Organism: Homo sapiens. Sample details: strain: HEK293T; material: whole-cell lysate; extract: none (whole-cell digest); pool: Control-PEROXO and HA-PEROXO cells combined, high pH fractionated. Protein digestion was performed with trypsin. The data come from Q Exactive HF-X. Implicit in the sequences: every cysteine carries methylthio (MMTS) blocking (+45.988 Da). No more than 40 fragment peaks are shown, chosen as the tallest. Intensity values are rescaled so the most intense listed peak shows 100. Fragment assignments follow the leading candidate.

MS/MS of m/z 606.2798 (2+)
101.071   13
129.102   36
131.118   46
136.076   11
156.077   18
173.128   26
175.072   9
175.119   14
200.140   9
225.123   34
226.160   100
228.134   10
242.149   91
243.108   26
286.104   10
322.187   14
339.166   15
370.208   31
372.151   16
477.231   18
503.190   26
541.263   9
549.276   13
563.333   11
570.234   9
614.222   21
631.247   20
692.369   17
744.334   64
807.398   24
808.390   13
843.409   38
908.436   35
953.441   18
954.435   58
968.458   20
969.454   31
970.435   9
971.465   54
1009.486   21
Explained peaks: 908.436 y7, 807.398 y6, 1009.486 y8, 692.369 y5, 175.119 y1, 322.187 y2, 101.071 imm(Q), 563.333 y4, 286.104 b3-H2O, 175.072 a2
Shortlist:
  DSTTDEQLFR: 0.90
Mods: none; Calculated monoisotopic mass: 1210.5466 Da; Precursor mass error: -1.3 ppm; Precursor neutral mass: 1210.545 Da; Residues whose order the peaks leave open: D1-S2, Q7-L8